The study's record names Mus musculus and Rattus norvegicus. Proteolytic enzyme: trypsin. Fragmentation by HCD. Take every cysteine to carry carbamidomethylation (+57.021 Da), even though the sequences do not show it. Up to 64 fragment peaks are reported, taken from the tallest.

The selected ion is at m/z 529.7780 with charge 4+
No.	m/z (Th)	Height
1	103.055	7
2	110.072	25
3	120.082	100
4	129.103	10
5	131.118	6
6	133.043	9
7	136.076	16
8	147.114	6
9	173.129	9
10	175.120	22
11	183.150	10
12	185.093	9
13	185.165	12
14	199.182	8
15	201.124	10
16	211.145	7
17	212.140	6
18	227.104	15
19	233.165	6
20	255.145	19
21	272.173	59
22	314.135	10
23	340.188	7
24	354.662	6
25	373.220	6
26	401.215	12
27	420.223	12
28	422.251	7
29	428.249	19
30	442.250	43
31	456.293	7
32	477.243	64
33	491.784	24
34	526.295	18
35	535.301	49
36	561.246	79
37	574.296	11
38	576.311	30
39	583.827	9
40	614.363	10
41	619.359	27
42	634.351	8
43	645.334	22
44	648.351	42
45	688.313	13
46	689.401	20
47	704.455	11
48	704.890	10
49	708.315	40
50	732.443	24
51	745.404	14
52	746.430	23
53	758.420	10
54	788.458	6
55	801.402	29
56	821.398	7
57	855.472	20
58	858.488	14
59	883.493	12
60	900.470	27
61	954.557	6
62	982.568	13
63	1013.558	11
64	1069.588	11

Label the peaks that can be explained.
imm H 110.072
imm F 120.082
imm C(cam) 133.043
y1 175.120
int(SP) 185.093
int(PE) 227.104
y2-NH3 255.145
y2 272.173
int(SPE) 314.135
int(PEL) 340.188
y5++ 354.662
y3 401.215
b4 422.251
b8++ 442.250
b9++ 491.784
b10-H2O++ 526.295
b10++ 535.301
y4 561.246
b11++ 583.827
b12++ 648.351
b13++ 704.890
y5 708.315
b7 746.430
y6 821.398
b8 883.493
b9 982.568
b10 1069.588

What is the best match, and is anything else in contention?
RPPAPNLHVSPELFCEPR
Confidence: 99%

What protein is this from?
Adhesion G protein-coupled receptor L1 (Adgrl1, Q80TR1, Mus musculus), residues 461 to 478; number of other genes with the same peptide: 1.

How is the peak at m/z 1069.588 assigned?
m/z 1069.588, ion b10, the first 10 residues (RPPAPNLHVS), charge 1+.